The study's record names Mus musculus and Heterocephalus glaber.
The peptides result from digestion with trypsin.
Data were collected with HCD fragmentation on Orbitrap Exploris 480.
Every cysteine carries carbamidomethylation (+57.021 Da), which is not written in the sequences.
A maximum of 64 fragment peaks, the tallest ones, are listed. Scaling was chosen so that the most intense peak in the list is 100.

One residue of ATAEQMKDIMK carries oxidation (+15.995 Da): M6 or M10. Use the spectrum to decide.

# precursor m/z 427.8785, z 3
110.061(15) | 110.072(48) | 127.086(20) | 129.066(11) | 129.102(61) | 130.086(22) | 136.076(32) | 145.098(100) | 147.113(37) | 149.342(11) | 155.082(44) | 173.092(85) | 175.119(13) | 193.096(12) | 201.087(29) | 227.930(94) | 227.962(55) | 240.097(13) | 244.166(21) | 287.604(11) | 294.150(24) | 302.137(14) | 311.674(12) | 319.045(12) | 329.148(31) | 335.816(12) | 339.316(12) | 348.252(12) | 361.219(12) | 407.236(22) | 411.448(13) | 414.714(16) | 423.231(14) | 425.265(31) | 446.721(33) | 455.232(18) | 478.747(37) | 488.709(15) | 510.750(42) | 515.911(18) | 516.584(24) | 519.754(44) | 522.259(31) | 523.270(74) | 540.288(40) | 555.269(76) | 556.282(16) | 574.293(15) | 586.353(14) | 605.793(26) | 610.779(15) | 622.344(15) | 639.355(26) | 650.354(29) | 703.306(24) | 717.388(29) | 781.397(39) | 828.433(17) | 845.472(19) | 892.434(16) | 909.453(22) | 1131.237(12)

The modification resides on M10; written in full, ATAEQMKDIM[Oxidation]K. There is a fit between y2 at 294.150, y4 at 522.259 and y5 at 650.354 and M10, and none between y2 at 294.150, y4 at 522.259 and y5 at 650.354 and M6.

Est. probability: 99%
Fragment annotation:
ion	m/z
y1	147.113
y2	294.150
y3	407.236
y4	522.259
y5	650.354
y6	781.397
y7	909.453
y7^2	455.232
y8^2	519.754
y9^2	555.269
y10^2	605.793
b2	173.092
y1-18	129.102
y1-17	130.086
y5-64	586.353
y7-17	892.434
y7-64^2	423.231
y7-17^2	446.721
y8-18^2	510.750
y9-64^2	523.270
b2-18	155.082
a2	145.098
int(AE)	201.087
int(TAE)	302.137
int(AEQ)	329.148